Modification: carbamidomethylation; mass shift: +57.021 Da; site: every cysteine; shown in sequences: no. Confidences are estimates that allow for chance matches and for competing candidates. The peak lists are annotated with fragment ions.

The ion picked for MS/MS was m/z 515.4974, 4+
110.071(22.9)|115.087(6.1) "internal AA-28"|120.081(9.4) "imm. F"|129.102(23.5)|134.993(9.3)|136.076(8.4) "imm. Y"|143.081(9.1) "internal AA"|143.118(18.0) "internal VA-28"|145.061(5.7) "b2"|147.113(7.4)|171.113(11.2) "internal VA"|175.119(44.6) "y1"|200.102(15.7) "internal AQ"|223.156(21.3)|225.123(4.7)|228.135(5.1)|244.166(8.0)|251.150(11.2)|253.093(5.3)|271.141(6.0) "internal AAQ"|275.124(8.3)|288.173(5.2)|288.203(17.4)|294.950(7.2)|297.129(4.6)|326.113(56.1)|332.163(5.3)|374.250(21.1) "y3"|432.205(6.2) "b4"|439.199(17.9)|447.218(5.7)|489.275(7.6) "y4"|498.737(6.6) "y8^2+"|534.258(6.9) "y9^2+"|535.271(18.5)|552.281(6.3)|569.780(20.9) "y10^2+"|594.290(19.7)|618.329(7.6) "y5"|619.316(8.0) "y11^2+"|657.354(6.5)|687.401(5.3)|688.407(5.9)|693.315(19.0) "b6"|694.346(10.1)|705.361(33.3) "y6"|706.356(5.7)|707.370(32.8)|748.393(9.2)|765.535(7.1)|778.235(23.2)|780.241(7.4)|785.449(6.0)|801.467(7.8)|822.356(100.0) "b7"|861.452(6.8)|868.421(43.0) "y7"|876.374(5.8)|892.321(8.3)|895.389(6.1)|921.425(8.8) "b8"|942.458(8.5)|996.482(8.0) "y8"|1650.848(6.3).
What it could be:
1. SGMRFNEVAAQYSEDKAR - 0.99
Elemental formula: C86H135N27O30S
Monoisotopic mass: 2057.9589 Da
Error: +0.8 ppm
Protein match: Peptidyl-prolyl cis-trans isomerase NIMA-interacting 4 (PIN4, Q9Y237)
Location: 60-77
Species: Homo sapiens
Observed mass: 2057.960 Da
Order not shown by the fragments: S1-G2, M3-R4, F5-N6, K16-A17

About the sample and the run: Sample origin: Homo sapiens. Peptides were generated by digestion with trypsin. Fragment ions were generated by HCD.